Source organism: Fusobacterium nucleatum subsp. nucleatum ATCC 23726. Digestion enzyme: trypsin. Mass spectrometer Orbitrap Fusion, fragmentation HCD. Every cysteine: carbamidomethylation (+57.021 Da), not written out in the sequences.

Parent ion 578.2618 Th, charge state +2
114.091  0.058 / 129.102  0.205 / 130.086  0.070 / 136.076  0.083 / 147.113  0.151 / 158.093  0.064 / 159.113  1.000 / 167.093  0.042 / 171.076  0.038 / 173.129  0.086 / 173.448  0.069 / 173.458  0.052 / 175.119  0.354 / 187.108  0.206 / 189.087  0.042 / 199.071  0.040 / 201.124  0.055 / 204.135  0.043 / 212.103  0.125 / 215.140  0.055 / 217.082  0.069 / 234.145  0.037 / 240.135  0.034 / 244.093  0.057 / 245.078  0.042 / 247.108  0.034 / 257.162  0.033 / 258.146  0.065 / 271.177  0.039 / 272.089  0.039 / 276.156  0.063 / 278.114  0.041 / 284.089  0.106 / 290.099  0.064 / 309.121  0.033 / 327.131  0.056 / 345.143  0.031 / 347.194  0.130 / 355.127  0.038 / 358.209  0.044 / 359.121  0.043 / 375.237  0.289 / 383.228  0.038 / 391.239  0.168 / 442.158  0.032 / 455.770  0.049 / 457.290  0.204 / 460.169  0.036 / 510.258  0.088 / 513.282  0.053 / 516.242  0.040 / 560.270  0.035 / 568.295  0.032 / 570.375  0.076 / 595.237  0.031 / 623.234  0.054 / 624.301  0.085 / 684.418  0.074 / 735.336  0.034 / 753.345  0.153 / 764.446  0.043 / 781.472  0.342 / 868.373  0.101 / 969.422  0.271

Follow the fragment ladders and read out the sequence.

The precursor ion (m/z 578.2618, charge 2+) has a neutral mass of 1154.509 Da.

y series, reading in from the C-terminus, initial value water plus a proton (19.018):
y1 147.113: +128.095 = K
y2 276.156: +129.043 = E
y3 347.194: +71.038 = A
y4 510.258: +163.064 = Y
y5 624.301: +114.043 = N
y6 753.345: +129.044 = E
y7 868.373: +115.028 = D
y8 969.422: +101.049 = T
Gap from the last y ion to MH+: 186.09 = a gap that fits W, or S + V (order open)

That gives <186.09>TDENYAEK; these steps do not settle the rest.

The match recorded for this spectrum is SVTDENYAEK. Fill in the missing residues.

SV weighs 186.100, for the gap of 186.09.
Total: 1154.509 Da calculated, 1154.509 Da from the precursor.

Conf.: secure, 99%
Matched peaks: 147.113 y1 | 276.156 y2 | 347.194 y3 | 510.258 y4 | 624.301 y5 | 753.345 y6 | 868.373 y7 | 969.422 y8 | 187.108 b2 | 129.102 y1-H2O | 130.086 y1-NH3 | 258.146 y2-H2O | 735.336 y6-H2O | 159.113 a2 | 359.121 int DEN | 460.169 int TDEN | 136.076 imm. Y